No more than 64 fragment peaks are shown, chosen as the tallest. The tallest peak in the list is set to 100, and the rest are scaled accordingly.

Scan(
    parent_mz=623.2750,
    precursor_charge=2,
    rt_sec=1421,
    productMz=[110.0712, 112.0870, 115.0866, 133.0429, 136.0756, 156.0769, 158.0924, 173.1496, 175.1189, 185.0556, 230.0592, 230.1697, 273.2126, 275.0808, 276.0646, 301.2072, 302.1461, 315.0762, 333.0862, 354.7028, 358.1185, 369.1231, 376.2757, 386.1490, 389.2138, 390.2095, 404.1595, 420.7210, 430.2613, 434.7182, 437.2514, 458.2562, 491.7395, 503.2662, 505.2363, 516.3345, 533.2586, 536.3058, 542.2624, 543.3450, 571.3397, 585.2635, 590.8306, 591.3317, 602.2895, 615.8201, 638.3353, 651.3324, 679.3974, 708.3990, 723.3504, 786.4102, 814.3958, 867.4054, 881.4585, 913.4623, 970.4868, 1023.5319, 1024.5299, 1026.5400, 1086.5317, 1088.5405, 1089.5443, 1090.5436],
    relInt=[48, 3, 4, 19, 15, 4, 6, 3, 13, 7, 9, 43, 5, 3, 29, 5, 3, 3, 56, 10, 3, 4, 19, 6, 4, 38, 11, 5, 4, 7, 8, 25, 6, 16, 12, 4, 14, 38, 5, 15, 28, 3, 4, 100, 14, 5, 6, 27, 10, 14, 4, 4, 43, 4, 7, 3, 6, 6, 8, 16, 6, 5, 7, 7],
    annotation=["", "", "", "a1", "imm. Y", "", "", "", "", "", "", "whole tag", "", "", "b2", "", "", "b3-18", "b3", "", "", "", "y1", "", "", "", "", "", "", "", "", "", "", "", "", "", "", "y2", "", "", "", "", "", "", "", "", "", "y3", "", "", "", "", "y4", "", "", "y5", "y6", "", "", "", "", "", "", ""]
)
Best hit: C(+57.02)DGVYDC(+57.02)K(+229.16)
Conf.: high, 99%
Close rivals: none found
Mods: carbamidomethylation on C1, carbamidomethylation on C7 and a TMT 6/10/11-plex tag on K8; Elemental formula: C48[13C]4H81N12[15N]O18S2; Error: -1.1 ppm; Share of listed intensity explained: 35%; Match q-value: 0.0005; Protein: Low-density lipoprotein receptor-related protein 2 (Lrp2, A2ARV4); Taxon: Mus musculus; Precursor neutral mass: 1244.535 Da; Residues whose order the peaks leave open: C1-D2

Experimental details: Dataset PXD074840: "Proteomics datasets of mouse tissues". The specimen is from Mus musculus. Recorded for this sample: strain: C57BL/6N; sex: male and female mixed in TMT set. Enzyme: trypsin. How were the spectra acquired? On Orbitrap Exploris 240, using HCD.